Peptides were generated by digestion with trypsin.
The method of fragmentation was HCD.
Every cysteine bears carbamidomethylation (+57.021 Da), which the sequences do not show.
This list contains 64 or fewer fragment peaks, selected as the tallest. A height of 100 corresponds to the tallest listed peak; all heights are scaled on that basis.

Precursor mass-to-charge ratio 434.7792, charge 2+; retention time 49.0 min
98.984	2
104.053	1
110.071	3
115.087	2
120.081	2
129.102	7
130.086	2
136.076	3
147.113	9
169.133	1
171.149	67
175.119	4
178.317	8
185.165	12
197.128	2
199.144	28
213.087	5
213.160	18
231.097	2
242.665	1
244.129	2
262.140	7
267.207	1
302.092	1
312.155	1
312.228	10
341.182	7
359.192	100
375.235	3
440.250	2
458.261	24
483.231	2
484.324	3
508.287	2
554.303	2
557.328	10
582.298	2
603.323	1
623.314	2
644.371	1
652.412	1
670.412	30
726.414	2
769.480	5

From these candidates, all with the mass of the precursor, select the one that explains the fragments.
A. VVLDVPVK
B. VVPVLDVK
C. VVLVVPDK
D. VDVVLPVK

The answer is VVLVVPDK, option C.

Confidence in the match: high
What each peak is: 147.11 y1 | 262.14 y2 | 359.19 y3 | 458.26 y4 | 557.33 y5 | 670.41 y6 | 769.48 y7 | 199.14 b2 | 312.23 b3 | 129.10 y1-H2O | 130.09 y1-NH3 | 244.13 y2-H2O | 341.18 y3-H2O | 440.25 y4-H2O | 171.15 a2 | 169.13 VP-CO internal | 185.17 VL-CO internal | 197.13 VP internal | 213.09 PD internal | 213.16 VL internal | 312.16 VPD internal
Further peaks fit a co-eluting peptide: GRPDGVVDYLGR/3 at m/z 435.23, with 175.12 y1 | 483.23 b5 | 508.29 y4 | 582.30 b6 | 623.31 y5